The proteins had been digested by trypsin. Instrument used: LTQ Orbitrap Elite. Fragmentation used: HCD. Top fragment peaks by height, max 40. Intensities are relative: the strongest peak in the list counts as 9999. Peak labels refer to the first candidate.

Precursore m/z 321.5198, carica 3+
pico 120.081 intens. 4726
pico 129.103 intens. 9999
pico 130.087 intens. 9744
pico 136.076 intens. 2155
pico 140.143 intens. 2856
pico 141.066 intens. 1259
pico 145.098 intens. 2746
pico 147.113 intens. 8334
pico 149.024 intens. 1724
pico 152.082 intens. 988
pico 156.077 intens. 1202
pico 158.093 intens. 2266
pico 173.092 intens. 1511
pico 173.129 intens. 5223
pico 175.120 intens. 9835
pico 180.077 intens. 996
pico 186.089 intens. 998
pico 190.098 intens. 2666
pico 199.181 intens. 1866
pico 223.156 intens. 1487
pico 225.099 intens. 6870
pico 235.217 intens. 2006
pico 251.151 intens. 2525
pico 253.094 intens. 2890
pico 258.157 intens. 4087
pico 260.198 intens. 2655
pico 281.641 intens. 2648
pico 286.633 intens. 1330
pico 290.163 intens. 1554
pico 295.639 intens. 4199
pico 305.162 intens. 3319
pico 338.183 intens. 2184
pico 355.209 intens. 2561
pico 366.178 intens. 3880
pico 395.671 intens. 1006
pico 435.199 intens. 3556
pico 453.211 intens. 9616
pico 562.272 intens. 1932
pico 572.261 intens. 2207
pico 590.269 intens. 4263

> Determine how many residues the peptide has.
8 residues.

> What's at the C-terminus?
Lysine, written K.

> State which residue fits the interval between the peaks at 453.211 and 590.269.
They sit 137.058 apart, and that matches histidine (H) (residue mass 137.059).

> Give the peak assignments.
y1 147.113 | y2 260.198 | b2 225.099 | b3 338.183 | b4 453.211 | b5 590.269 | b5++ 295.639 | y1-H2O 129.103 | y1-NH3 130.087 | b4-H2O 435.199 | b5-H2O 572.261 | b5-H2O++ 286.633 | a5 562.272 | internal-LDH 366.178

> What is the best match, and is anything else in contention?
#1 HSLDHLLK | firm

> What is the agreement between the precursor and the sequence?
The m/z calculates to 321.5188, so the error is +3.2 ppm.

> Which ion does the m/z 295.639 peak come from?
m/z 295.639 is labelled b5++, which refers to the first 5 residues (HSLDH), charge 2+.

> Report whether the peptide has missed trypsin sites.
No site was missed.

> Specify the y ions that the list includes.
y1 and y2.